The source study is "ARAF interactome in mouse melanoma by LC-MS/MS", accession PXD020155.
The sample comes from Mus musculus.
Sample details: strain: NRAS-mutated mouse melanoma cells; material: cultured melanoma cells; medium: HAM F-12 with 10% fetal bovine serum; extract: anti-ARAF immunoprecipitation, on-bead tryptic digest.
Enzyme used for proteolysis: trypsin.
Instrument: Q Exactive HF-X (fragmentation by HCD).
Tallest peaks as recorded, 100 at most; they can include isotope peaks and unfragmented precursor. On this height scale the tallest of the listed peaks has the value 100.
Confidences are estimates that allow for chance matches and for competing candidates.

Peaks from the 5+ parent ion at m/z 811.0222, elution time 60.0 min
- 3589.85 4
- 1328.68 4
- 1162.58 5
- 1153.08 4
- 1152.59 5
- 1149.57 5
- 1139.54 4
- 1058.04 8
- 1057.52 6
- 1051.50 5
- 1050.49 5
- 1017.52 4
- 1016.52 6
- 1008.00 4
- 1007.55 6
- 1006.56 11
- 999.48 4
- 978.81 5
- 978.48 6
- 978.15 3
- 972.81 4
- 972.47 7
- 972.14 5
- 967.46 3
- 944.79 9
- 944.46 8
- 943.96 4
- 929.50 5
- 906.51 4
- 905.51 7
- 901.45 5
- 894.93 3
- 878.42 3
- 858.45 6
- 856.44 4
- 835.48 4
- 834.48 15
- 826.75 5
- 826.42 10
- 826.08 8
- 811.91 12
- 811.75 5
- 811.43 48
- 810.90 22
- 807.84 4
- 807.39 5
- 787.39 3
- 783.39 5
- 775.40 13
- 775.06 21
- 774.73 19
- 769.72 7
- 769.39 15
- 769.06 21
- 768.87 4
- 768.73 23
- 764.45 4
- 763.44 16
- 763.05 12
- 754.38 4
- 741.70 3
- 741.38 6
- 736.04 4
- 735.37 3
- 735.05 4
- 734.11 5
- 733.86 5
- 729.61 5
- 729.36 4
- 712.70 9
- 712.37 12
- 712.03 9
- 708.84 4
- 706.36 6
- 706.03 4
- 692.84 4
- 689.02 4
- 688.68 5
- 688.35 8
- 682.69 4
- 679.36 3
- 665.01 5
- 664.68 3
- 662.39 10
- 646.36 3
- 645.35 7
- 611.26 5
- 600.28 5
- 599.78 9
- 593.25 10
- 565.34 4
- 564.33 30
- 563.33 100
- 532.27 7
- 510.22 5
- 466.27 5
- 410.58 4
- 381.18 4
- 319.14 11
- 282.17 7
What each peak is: 466.27 y4, 563.33 y5 +P, 282.17 y5++, 662.39 y6 +V, 763.44 y7 +T, 834.48 y8 +A, 905.51 y9 +A, 1006.56 y10 +T, 599.78 b11++, 664.68 b19+++, 688.35 b20+++ +A, 712.03 b21+++ +A, 774.73 b23+++ +ST, 826.08 b25+++ +PG, 901.45 b27+++ +PE, 944.46 b28+++ +E, 978.15 b29+++ +T, 856.44 y17-H2O++, 1152.59 b23-H2O++, 381.18 int(PGPE), 510.22 int(PGPEE), 611.26 int(PGPEET), 564.33 y5 iso1, 565.34 y5 iso2, 600.28 b11++ iso1, 665.01 b19+++ iso1, 688.68 b20+++ iso1, 712.37 b21+++ iso1, 712.70 b21+++ iso2, 775.06 b23+++ iso1, 775.40 b23+++ iso2, 826.42 b25+++ iso1, 826.75 b25+++ iso2, 835.48 y8 iso1, 906.51 y9 iso1, 944.79 b28+++ iso1, 978.48 b29+++ iso1, 978.81 b29+++ iso2
Matches:
1. QERENAARGADGKPPSLTLAASTPGPEETLTAATVPPPPR [99%]
Molecular formula: C173H284N52O60
Monoisotopic mass: 4050.0770 Da
Error: -0.6 ppm
Share of listed intensity explained: 50%
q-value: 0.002
Protein's organism: Mus musculus
Neutral mass: 4050.075 Da
Order not shown by the fragments: Q1-D11, G12-L19, S22-T23, P24-G25, P26-E27, P37-R40